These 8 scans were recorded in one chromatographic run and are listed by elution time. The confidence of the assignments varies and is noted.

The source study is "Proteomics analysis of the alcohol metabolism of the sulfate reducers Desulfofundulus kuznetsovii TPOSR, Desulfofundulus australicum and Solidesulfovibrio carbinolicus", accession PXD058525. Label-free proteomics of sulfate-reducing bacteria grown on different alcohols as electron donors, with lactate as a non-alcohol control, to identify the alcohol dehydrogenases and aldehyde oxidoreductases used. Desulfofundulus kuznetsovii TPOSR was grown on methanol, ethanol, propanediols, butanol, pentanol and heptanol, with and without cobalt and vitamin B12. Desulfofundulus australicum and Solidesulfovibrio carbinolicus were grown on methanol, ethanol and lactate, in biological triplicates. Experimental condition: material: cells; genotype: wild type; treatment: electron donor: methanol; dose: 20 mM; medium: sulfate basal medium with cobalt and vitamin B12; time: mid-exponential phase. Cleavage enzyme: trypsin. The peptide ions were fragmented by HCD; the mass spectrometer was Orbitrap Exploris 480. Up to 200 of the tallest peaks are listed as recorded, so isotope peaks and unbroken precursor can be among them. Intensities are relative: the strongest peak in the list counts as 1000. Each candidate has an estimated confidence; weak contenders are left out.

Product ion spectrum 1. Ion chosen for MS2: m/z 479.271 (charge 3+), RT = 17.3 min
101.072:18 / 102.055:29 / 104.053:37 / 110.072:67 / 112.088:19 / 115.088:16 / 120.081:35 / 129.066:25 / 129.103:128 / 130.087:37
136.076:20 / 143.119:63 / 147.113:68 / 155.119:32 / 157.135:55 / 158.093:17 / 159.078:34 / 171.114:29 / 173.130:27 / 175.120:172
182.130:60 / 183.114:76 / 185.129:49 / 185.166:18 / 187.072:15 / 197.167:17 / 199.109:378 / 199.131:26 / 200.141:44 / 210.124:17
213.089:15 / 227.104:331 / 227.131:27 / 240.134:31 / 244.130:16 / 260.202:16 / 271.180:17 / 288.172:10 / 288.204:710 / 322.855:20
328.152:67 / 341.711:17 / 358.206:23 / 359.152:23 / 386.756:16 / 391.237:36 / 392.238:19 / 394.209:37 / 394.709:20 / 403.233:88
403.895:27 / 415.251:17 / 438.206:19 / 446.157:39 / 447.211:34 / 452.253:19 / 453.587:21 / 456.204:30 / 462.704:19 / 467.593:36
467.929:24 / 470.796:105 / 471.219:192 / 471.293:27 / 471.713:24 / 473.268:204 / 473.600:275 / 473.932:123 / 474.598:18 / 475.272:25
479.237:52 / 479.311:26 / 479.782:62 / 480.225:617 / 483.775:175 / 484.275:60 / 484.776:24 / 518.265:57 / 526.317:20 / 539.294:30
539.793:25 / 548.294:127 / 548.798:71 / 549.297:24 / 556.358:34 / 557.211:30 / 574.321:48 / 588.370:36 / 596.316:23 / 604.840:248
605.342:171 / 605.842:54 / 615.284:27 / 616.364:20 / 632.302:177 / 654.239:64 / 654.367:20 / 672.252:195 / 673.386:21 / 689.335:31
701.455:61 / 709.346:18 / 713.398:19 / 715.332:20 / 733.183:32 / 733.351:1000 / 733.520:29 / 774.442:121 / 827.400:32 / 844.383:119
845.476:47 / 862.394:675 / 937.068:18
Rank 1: QVLEHFLTHRR
Match probability: 95%
Identified fragments: parent-NH3+++ at 473.600, y9++ at 604.840, parent-H2O+++ at 473.268, y7++ at 483.775, y1 at 175.120, y9++ iso1 at 605.342, y8++ at 548.294, parent-NH3+++ iso1 at 473.932, y8++ iso1 at 548.798, immonium H at 110.072, y7++ iso1 at 484.275, y9++ iso2 at 605.842, a2 at 200.141, immonium F at 120.081, y8-H2O++ at 539.294, immonium E at 102.055, y8-H2O++ iso1 at 539.793, y8++ iso2 at 549.297, y7++ iso2 at 484.776, b4-H2O at 452.253, immonium R-NH3 at 112.088, a1 at 101.072, y5++ at 341.711, y1-NH3 at 158.093, b2-H2O at 210.124

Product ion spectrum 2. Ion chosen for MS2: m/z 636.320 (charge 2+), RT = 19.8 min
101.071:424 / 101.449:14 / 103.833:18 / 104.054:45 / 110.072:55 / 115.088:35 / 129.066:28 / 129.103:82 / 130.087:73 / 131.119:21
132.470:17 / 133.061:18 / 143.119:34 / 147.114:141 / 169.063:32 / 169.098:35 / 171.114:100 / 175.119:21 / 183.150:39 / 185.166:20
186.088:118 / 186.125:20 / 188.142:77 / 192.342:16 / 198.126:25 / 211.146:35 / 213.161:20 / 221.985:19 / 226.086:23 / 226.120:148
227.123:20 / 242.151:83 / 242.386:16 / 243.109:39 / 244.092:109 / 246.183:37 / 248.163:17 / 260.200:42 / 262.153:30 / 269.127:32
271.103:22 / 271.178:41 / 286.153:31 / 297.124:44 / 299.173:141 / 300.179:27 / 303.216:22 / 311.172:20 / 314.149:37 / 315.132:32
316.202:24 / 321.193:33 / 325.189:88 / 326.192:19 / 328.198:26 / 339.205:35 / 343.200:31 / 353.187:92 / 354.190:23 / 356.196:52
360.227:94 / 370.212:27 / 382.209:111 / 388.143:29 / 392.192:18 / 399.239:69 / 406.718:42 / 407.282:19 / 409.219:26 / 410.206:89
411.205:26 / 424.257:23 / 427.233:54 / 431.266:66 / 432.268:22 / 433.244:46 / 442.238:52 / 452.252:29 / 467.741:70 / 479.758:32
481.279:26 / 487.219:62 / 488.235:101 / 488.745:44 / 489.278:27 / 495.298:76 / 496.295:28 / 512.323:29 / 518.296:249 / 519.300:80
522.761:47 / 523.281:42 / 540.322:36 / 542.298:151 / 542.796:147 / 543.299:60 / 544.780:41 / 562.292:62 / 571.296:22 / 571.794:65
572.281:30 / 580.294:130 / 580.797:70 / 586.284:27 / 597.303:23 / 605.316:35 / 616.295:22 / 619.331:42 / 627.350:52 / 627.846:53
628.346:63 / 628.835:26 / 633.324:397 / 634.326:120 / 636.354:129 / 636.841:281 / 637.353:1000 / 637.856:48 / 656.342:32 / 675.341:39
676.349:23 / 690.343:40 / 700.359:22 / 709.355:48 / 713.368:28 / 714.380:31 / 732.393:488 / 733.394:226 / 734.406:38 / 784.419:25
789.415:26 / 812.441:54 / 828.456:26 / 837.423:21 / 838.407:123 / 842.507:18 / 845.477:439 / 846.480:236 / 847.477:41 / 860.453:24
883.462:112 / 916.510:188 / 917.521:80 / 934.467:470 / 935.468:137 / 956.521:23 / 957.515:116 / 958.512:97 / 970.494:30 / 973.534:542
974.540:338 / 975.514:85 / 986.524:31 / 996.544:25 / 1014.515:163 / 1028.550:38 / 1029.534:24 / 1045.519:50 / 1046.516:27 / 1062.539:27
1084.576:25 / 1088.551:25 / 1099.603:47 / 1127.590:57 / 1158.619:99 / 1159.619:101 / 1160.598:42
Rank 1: ENAGPENAQTLK
Match probability: 25%
Not ruled out: DQAPAVLEADSR - 15%; other - 60%
More than one peptide fits the precursor and some of the fragments.
Identified fragments (top candidate): immonium Q at 101.071, y1 at 147.114, y9 at 957.515, y8-NH3 at 883.462, b2 at 244.092, y9 iso1 at 958.512, y1-H2O at 129.103, y1-NH3 at 130.087, y11++ at 571.794, y8-NH3++ at 442.238, b3-H2O at 297.124, y2 at 260.200, y10 at 1028.550, b3 at 315.132, b2-H2O at 226.086
Another precursor seems to contribute: LGQGALVDSANVK [z=2] - b2 at 171.114, y2 at 246.183, b3 at 299.173, b4 at 356.196, y3 at 360.227, b5 at 427.233, y4 at 431.266, y5 at 518.296, b6 at 540.322, y6 at 633.324, y7 at 732.393, y8 at 845.477, y9 at 916.510, y10 at 973.534, y12 at 1158.619

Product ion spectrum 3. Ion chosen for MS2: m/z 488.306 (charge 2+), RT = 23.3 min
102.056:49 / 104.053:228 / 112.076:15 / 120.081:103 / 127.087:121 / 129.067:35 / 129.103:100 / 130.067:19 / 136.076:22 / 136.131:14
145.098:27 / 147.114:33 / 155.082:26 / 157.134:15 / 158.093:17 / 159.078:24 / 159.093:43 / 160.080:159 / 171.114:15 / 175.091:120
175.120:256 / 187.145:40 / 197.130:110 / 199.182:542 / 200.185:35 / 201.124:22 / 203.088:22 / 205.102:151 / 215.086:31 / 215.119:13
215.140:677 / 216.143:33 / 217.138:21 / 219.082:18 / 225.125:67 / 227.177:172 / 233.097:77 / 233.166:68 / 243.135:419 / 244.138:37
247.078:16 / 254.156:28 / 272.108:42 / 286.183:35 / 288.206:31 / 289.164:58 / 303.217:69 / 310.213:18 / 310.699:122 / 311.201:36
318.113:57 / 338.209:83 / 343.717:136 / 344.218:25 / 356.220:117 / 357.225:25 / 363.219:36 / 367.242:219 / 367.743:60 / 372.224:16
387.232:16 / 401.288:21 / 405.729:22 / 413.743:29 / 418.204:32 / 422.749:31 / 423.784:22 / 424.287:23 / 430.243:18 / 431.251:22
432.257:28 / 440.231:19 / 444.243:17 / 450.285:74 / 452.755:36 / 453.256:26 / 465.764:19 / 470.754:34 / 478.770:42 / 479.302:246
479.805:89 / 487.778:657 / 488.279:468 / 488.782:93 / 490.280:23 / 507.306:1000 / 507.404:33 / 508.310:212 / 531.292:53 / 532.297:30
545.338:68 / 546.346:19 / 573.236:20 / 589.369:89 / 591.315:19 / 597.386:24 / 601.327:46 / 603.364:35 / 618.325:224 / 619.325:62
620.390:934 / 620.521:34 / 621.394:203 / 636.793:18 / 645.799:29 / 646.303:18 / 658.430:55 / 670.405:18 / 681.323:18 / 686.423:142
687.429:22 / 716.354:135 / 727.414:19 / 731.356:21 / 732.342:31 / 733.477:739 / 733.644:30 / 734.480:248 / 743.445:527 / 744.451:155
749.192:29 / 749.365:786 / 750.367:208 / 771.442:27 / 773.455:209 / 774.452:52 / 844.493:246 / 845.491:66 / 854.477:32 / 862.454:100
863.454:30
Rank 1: EIIIGFKR
Match probability: 98%
Identified fragments: y4 at 507.306, y5 at 620.390, y6 at 733.477, a2 at 215.140, internal II-CO at 199.182, b2 at 243.135, y1 at 175.120, y6 iso1 at 734.480, parent-H2O++ at 479.302, y6++ at 367.242, y4 iso1 at 508.310, y5 iso1 at 621.394, internal II at 227.177, y5++ at 310.699, b3 at 356.220, immonium F at 120.081, parent-H2O++ iso1 at 479.805, b3-H2O at 338.209, y3 at 450.285, y2 at 303.217, b2-H2O at 225.125, y6++ iso1 at 367.743, a1 at 102.056, b2 iso1 at 244.138, y5++ iso1 at 311.201, internal II-CO iso1 at 200.185, y5-NH3 at 603.364, a2 iso1 at 216.143, y4++ at 254.156, b3 iso1 at 357.225, y7++ iso1 at 424.287, y4-NH3 at 490.280, y7++ at 423.784, y1-NH3 at 158.093, internal IG at 171.114

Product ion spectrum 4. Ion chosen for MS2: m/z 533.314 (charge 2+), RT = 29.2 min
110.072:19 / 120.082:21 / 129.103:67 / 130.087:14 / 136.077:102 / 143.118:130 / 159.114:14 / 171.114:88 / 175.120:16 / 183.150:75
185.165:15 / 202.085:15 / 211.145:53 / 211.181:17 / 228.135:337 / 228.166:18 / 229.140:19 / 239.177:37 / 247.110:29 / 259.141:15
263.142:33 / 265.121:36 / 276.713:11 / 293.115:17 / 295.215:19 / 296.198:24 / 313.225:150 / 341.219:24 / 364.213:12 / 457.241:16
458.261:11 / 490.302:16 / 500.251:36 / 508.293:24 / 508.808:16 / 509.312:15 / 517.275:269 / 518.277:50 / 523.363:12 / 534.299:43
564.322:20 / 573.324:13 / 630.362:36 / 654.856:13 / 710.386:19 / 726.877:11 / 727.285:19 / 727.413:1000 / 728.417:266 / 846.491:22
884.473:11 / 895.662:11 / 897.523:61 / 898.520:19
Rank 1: unknown

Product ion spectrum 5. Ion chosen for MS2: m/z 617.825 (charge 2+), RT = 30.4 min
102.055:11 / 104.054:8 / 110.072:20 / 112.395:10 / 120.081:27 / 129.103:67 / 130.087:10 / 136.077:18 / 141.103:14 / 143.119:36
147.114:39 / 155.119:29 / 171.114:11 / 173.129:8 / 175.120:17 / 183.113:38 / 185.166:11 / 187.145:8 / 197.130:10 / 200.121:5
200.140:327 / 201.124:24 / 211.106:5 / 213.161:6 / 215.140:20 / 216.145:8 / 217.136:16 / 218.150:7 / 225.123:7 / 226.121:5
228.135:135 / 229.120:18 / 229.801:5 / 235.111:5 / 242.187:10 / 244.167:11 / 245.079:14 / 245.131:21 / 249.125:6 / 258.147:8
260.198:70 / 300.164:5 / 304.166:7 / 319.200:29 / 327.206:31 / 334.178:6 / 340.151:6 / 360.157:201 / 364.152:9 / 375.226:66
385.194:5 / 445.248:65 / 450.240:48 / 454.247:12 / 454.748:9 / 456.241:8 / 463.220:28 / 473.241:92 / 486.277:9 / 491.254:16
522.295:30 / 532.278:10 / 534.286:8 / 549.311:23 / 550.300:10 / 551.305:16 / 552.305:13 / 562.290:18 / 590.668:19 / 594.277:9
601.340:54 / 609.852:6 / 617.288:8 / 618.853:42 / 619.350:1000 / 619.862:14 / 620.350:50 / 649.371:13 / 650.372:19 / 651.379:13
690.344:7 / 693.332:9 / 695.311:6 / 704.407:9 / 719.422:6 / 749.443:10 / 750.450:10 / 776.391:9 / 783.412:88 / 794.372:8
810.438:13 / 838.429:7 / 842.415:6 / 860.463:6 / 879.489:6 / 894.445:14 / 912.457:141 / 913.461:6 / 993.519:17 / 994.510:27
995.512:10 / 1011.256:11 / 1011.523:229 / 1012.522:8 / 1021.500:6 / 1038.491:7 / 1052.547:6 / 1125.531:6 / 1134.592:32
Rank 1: no confident match

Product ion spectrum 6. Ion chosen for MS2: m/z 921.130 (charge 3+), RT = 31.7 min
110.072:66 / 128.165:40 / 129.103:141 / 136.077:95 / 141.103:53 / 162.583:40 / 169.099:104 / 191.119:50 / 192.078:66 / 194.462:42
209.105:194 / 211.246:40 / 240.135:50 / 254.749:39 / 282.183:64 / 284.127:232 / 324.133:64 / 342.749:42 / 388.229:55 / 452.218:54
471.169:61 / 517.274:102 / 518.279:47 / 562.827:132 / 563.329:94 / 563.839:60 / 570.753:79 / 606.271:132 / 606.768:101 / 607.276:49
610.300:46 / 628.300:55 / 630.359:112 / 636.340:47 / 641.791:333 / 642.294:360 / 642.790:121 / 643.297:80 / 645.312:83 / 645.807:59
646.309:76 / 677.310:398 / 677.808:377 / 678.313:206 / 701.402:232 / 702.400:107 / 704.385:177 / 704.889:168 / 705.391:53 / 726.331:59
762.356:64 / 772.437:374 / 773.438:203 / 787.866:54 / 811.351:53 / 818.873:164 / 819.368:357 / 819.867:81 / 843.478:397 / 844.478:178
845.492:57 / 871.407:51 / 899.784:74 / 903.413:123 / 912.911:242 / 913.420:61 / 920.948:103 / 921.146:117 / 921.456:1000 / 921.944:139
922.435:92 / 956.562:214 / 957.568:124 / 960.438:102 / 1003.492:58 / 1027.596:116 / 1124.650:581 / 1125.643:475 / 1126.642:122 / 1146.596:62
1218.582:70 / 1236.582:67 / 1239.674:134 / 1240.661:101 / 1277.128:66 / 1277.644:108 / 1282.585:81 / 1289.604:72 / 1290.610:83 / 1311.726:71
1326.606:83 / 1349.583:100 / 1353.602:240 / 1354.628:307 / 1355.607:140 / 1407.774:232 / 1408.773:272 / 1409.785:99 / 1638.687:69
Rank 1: no peptide assigned

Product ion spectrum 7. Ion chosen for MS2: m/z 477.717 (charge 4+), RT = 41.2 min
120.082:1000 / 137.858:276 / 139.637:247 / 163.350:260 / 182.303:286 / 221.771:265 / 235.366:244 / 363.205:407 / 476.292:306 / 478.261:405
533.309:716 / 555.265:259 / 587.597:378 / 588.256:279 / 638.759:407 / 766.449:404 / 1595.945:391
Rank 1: none found

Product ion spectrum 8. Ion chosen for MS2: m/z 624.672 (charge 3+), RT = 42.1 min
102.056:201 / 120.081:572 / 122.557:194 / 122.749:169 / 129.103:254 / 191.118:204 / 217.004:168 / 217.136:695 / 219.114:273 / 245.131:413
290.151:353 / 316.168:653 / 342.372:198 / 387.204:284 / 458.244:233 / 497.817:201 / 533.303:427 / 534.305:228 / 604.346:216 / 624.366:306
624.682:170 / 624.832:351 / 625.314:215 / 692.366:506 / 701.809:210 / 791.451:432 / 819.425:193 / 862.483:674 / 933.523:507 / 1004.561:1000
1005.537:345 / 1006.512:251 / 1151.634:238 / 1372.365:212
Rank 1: unassigned